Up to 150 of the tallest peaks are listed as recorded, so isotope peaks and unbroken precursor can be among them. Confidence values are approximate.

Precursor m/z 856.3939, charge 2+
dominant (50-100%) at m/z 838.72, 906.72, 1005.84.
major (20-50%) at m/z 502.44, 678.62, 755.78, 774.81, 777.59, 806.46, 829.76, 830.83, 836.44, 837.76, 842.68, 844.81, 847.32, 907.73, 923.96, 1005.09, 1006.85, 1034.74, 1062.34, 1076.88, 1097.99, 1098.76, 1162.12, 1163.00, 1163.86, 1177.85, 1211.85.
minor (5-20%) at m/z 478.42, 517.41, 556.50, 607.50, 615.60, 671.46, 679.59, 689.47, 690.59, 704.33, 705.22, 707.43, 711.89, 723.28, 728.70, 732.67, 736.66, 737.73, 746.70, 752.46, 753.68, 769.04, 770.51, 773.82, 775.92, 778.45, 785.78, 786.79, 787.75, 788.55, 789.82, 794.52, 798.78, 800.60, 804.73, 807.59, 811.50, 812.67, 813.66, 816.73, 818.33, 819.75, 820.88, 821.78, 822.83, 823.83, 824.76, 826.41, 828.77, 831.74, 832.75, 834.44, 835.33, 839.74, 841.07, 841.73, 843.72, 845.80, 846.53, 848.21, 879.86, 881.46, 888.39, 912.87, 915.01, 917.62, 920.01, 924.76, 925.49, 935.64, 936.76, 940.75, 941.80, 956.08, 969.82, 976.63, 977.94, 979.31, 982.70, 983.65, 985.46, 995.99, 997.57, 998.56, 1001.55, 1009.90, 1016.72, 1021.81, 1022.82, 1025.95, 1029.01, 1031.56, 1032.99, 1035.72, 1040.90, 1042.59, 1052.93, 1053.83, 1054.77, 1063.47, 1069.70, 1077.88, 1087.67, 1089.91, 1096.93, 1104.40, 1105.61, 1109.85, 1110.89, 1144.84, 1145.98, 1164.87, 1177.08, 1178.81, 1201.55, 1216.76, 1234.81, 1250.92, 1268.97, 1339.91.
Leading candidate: DSSN(+0.98)GSSAVEVAEGFVR (highly likely)
Elemental formula: C70H110N20O30
Calculated monoisotopic mass: 1710.7697 Da
Precursor error: +2.1 ppm
Explained intensity: 29%
Bond coverage: 10 of 16
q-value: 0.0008
Source protein: DUF3700 domain-containing protein (SELMODRAFT_147956, D8RKU2)
Taxon: Selaginella moellendorffii
Precursor neutral mass: 1710.773 Da
Order not shown by the fragments: D1-S2, S3-G5, G14-R17
Ions assigned: 478.42 = y(4) | 607.50 = y(5) | 678.62 = y(6) | 777.59 = y(7) | 906.72 = y(8) | 1005.84 = y(9) | 1076.88 = y(10) | 1163.86 = y(11) | 1250.92 = y(12) | 755.78 = y(15)^2+ | 707.43 = b(8) | 806.46 = b(9) | 935.64 = b(10) | 1034.74 = b(11) | 1105.61 = b(12) | 1234.81 = b(13) | 689.47 = b(8)-H2O | 788.55 = b(9)-H2O | 917.62 = b(10)-H2O | 1087.67 = b(12)-H2O | 1216.76 = b(13)-H2O | 679.59 = y(6) isotope | 778.45 = y(7) isotope | 807.59 = b(9) isotope | 907.73 = y(8) isotope | 1006.85 = y(9) isotope | 1035.72 = b(11) isotope | 1077.88 = y(10) isotope | 1164.87 = y(11) isotope

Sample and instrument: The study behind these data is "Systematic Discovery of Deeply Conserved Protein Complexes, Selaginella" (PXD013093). Sample organism: Selaginella moellendorffii. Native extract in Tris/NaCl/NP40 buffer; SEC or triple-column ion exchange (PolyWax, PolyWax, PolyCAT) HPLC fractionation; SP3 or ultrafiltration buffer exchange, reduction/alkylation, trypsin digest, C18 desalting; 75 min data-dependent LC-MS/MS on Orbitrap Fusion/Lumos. The sample: run type: fraction series; material: green tissue; extract: native protein extract, size exclusion chromatography; fraction: SEC fraction 20. Digestion was done with trypsin. Instrument | Orbitrap Fusion Lumos. Low-resolution MS/MS; allow 0.5 m/z on fragment masses.